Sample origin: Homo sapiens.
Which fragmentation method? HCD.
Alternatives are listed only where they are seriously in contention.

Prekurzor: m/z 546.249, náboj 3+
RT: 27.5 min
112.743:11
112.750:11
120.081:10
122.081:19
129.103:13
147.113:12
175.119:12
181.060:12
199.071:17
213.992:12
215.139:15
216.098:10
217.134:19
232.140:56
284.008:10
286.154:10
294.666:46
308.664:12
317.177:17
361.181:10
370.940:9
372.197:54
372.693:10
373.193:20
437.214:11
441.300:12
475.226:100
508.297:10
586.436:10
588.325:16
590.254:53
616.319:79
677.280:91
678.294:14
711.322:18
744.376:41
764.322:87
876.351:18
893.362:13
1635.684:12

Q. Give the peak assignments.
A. 475.226: y4, 677.280: y6, 764.322: y7, 616.319: b5, 232.140: y2, 372.197: b3, 590.254: y5, 744.376: b6, 711.322: y12^2, 199.071: b2-NH3, 588.325: a5, 893.362: y8, 175.119: y1, 308.664: b5^2, 437.214: b7^2, 372.693: b6^2, 120.081: Imm-F, 216.098: b2, 361.181: y3

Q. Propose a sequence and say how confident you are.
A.
1) SQRPFQESSDNEGR (very strong, 99%)

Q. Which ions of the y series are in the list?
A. y1, y2, y3, y4, y5, y6, y7, y8 and y12.

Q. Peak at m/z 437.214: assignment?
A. The signal at m/z 437.214 corresponds to b7^2, namely the first 7 residues (SQRPFQE), charge 2+.